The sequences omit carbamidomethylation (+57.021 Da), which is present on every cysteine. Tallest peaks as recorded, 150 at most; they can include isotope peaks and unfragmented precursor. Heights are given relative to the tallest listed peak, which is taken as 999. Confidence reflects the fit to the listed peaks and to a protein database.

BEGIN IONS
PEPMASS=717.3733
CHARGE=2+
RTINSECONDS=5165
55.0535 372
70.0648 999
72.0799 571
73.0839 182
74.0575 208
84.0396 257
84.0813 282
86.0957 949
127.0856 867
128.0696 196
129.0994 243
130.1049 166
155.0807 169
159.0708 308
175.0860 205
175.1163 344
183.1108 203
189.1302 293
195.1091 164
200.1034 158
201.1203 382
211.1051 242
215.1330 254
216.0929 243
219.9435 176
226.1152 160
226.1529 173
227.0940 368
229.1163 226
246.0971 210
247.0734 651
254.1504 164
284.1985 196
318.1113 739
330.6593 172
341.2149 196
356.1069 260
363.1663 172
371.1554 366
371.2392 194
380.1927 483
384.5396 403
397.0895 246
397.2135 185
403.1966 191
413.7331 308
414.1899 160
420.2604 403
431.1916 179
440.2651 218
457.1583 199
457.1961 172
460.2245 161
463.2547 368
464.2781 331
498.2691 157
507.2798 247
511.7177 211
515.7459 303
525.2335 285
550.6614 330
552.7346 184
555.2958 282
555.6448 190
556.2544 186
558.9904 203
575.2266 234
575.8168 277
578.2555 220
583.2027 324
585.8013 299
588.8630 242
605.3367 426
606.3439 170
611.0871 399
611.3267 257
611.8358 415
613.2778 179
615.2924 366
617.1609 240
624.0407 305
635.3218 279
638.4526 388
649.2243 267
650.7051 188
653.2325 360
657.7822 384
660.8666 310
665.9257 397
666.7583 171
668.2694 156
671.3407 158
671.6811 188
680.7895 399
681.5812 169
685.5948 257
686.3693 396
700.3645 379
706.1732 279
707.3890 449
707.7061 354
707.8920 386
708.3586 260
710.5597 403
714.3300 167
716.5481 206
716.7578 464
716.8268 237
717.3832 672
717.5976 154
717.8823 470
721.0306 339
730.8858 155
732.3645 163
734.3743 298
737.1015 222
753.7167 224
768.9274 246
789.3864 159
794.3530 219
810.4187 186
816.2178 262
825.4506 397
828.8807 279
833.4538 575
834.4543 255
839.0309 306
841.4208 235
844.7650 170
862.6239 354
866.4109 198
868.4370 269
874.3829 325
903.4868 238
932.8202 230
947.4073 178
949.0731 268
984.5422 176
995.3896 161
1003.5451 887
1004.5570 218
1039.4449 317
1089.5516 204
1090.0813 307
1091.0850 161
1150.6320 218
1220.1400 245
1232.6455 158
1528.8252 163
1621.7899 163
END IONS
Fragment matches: y1 +R 175.1163; y3 +PV 371.2392; y5 +FS 605.3367; y6 +E 734.3743; y7 +V 833.4538; y9 +GL 1003.5451; b3 +AMD 318.1113; b4 +I 431.1916; b7 +GLV 700.3645; y4-H2O 440.2651; a2 175.0860; a4 403.1966; precursor-H2O 2+ 708.3586; Imm-P 70.0648; Imm-V 72.0799; Imm-L/I 86.0957; y5 isotope 606.3439; y7 isotope 834.4543; y9 isotope 1004.5570
Candidates:
- AMDIGLVEFSPVR - very strong, 99%
Modifications: none; Elemental formula: C64H104N16O19S; Calculated mass: 1432.7384 Da; Intensity explained: 19%; Bonds covered: 7 of 12; Neutral mass: 1432.732 Da; Termini: one end was not made by the enzyme; Order not fixed by the main ion series: A1-D3, G5-L6, F9-S10, P11-V12

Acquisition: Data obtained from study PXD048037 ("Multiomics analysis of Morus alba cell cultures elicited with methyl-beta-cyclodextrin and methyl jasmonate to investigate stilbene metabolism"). The biological material was derived from Morus alba. Protease used: trypsin. The measurements used 6550 iFunnel Q-TOF LC/MS as the mass spectrometer and CID for fragmentation.